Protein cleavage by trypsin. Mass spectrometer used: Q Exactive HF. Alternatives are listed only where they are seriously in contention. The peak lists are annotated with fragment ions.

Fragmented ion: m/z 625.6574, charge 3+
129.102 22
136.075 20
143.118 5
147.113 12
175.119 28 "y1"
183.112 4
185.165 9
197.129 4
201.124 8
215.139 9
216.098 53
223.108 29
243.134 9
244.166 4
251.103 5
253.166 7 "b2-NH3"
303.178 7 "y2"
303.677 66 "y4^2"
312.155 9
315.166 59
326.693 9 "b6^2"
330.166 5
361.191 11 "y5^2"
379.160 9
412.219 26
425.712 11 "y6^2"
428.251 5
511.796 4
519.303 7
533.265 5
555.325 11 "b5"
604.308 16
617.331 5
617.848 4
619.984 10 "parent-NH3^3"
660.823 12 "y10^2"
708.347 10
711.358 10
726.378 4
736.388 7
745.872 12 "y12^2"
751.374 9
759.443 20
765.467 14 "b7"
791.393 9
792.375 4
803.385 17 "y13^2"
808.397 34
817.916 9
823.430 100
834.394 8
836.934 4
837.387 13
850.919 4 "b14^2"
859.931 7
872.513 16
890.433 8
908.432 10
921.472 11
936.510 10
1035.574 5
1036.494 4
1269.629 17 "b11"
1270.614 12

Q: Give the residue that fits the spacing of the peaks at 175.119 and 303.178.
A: The two peaks differ by 128.059; this matches glutamine (Q), residue mass 128.059.

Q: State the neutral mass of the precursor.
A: Neutral mass = 3 × (m/z − 1.00728) = 1873.950 Da.

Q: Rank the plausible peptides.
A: LRDGLPLMEEDFRQR (0.99)

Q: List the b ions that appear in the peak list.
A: b5, b6, b7, b11 and b14.